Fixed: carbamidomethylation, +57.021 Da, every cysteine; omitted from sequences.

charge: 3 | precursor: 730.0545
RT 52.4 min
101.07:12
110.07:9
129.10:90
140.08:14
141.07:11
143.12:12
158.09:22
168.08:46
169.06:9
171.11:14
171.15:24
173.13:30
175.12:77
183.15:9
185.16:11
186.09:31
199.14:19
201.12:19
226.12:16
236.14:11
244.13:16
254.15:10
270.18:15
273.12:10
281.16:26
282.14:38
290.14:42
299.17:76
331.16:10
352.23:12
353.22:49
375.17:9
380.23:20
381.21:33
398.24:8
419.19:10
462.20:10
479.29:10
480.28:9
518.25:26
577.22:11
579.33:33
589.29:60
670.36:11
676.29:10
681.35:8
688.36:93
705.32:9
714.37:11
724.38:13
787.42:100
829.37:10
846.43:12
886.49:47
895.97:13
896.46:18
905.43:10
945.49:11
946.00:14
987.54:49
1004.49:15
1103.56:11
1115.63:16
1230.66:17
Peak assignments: y1 175.12, y2 290.14, y3 419.19, y4 518.25, y5 589.29, y6 688.36, y7 787.42, y8 886.49, y9 987.54, y10 1115.63, y11 1230.66, y12++ 681.35, y15++ 846.43, y16++ 895.97, b2 186.09, b3 299.17, b4 398.24, y2-NH3 273.12, b2-H2O 168.08, b2-NH3 169.06, b3-H2O 281.16, b3-NH3 282.14, b4-H2O 380.23, b4-NH3 381.21, b5-H2O 479.29, b5-NH3 480.28, a1 101.07, a2 158.09, prec-NH3+++ 724.38, int GL-CO 143.12, int GL 171.11, int VV-CO 171.15, int TV-CO 173.13, int VV 199.14, int TV 201.12, int DK 244.13, int GLV 270.18, int SDK 331.16, int DKM 375.17, int SDKM 462.20, y16++ 13C 896.46
Top candidate: QGLVVSDKMDKTVVVAVEDR
P(correct): 99%
Modifications: none
Monoisotopic mass: 2187.1569 Da
Error: -7.0 ppm
Share of listed intensity explained: 74%
Cleavages seen: 16 of 19
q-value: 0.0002
Protein match: Small ribosomal subunit protein uS17 (rpsQ, Q9L0D1)
Neutral mass: 2187.142 Da
Stretches of unproven order: Q1-G2, S6-K8

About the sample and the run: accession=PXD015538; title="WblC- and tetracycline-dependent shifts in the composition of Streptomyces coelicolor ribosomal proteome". This one is from Streptomyces coelicolor A3(2). Digestion of the proteins employed trypsin. MS2 spectra: HCD, acquired on Q Exactive.